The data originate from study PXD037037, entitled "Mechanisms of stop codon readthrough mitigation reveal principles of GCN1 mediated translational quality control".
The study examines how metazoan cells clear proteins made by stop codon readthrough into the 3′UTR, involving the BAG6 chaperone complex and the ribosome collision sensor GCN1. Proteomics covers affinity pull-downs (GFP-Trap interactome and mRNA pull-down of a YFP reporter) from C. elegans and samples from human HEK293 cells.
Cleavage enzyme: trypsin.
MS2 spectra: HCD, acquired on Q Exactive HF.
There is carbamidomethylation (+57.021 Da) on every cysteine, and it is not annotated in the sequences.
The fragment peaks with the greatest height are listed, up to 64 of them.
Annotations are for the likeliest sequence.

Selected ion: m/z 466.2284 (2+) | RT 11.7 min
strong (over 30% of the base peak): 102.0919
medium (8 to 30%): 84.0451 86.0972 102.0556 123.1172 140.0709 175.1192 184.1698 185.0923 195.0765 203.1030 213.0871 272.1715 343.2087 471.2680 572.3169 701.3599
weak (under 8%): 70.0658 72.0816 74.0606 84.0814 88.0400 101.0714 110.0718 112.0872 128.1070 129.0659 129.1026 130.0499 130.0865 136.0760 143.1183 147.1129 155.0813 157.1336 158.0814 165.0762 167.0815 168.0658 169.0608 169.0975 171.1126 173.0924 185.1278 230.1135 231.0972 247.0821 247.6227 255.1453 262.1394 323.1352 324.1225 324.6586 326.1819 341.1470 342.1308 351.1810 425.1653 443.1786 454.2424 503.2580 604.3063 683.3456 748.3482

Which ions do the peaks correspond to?
* 175.1192 = y_1
* 503.2580 = y_4
* 604.3063 = y_5
* 701.3599 = y_6
* 351.1810 = y_6(2+)
* 231.0972 = b_2
* 683.3456 = y_6-18
* 213.0871 = b_2-18
* 102.0556 = a_1
* 203.1030 = a_2
* 70.0658 = imm P
* 74.0606 = imm T
* 84.0451 = imm E-18
* 101.0714 = imm Q
* 112.0872 = imm R-17

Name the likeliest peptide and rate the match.
ETPTEQAR (confidence 0.98)

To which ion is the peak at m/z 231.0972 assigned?
m/z 231.0972: b_2, the first 2 residues (ET), charge 1+.

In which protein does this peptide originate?
Chondroitin sulfate synthase mig-22 (mig-22, P45895, Caenorhabditis elegans), residues 674 to 681.